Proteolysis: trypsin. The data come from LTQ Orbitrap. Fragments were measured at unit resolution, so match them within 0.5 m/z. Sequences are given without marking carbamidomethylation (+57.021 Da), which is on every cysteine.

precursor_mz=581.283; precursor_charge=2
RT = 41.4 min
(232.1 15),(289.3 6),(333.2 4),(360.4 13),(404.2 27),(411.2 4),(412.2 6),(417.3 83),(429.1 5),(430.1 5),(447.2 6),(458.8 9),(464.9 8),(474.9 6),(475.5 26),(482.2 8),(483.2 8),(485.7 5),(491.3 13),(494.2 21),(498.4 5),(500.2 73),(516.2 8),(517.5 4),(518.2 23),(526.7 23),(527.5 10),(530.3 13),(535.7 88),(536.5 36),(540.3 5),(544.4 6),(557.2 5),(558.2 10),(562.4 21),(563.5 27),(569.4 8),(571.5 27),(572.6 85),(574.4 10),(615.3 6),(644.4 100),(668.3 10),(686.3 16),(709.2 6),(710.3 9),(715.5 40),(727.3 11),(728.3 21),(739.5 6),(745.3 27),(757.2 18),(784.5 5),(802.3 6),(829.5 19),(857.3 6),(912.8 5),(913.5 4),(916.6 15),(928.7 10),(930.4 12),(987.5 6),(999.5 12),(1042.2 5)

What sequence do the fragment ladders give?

The precursor m/z of 581.283 at charge 2+ translates to a neutral mass of 1160.551 Da.

y ladder, starting at 19.018 for water plus a proton, read from the C-terminus:
y2 232.1: +213.1 = possibly G + R, or N + V
y3 360.4: +128.3 = K/Q
y4 417.3: +56.9 = G
y5 530.3: +113.0 = L/I
y 644.4: +114.1 = a gap consistent with N, or G + G
y 715.5: +71.1 = A
y 829.5: +114.0 = N
y 916.6: +87.1 = S
Whole peptide (MH+) minus the last y ion: 245.0 = possibly M + N

The b series goes from the N-terminus, and its starting value is a proton (1.007):
b 333.2: +332.2 = an unassigned stretch
b 447.2: +114.0 = N
b 518.2: +71.0 = A
b 745.3: +227.1 = possibly A + R, or K/Q + V, or L/I + N
b 802.3: +57.0 = G
b 930.4: +128.1 = K/Q
Remainder from the last b ion to MH+ minus water: 213.1 = possibly G + R, or N + V

Reading, N- to C-terminus: {245.0}SNA{114.1}LG(K/Q){213.1} (unresolved stretches are given as masses). Read L as L or I.

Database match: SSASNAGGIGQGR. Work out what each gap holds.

- SSA: calculated 245.101, observed 245.0
- GG: calculated 114.043, observed 114.1
- GR: calculated 213.123, observed 213.1
Calculated mass 1160.553 Da; observed 1160.551 Da.

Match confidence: 99%
Peak labels: 232.1 y2 | 333.2 b4 | 360.4 y3 | 417.3 y4 | 447.2 b5 | 458.8 y10++ | 494.2 y11++ | 500.2 b6-H2O | 518.2 b6 | 530.3 y5 | 557.2 b7-H2O | 558.2 b7-NH3 | 572.6 prec-H2O++ | 615.3 b8-NH3 | 644.4 y7 | 715.5 y8 | 727.3 b9-H2O | 728.3 b9-NH3 | 745.3 b9 | 784.5 b10-H2O | 802.3 b10 | 829.5 y9 | 916.6 y10 | 930.4 b11